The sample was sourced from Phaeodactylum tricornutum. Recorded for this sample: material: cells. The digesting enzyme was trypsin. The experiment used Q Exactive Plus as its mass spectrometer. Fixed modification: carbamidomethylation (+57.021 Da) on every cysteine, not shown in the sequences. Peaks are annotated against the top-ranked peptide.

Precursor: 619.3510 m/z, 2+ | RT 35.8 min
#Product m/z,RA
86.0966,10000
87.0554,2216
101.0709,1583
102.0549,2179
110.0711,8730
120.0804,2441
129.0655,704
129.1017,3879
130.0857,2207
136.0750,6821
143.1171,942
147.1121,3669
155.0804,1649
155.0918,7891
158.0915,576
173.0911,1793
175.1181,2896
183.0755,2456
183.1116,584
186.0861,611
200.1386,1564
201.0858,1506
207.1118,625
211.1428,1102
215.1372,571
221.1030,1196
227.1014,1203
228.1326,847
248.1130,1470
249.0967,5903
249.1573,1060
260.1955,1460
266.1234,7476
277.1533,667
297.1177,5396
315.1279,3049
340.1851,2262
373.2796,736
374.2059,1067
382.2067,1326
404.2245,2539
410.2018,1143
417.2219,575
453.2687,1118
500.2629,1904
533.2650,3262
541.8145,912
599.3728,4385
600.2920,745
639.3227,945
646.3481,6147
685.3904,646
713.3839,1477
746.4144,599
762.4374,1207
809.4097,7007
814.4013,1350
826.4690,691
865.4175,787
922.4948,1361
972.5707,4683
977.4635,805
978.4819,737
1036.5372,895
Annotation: 147.1121 [y(1)], 260.1955 [y(2)], 373.2796 [y(3)], 599.3728 [y(5)], 762.4374 [y(6)], 972.5707 [y(8)], 266.1234 [b(2)], 639.3227 [b(5)], 865.4175 [b(7)], 129.1017 [y(1)-H2O], 130.0857 [y(1)-NH3], 541.8145 [y(9)-H2O 2+], 248.1130 [b(2)-H2O], 249.0967 [b(2)-NH3], 211.1428 [internal-PL], 227.1014 [internal-PE], 249.1573 [internal-LY-CO], 277.1533 [internal-LY], 340.1851 [internal-PEL], 374.2059 [internal-PLY], 453.2687 [internal-PELI], 713.3839 [internal-PLYPEL], 86.0966 [imm(L/I)], 101.0709 [imm(Q)], 102.0549 [imm(E)], 110.0711 [imm(H)], 136.0750 [imm(Y)]
Best candidate: HQPLYPELIK (99%)
Mass error: +0.6 ppm | Explained intensity: 53% | Taxon: Phaeodactylum tricornutum | Stretches of unproven order: H1-Q2, P3-L4, P6-E7
Probable co-eluting peptide: EANLYLESAAR (2+), giving 175.1181 [y(1)], 201.0858 [b(2)], 315.1279 [b(3)], 404.2245 [y(4)], 533.2650 [y(5)], 646.3481 [y(6)], 809.4097 [y(7)], 922.4948 [y(8)], 1036.5372 [y(9)]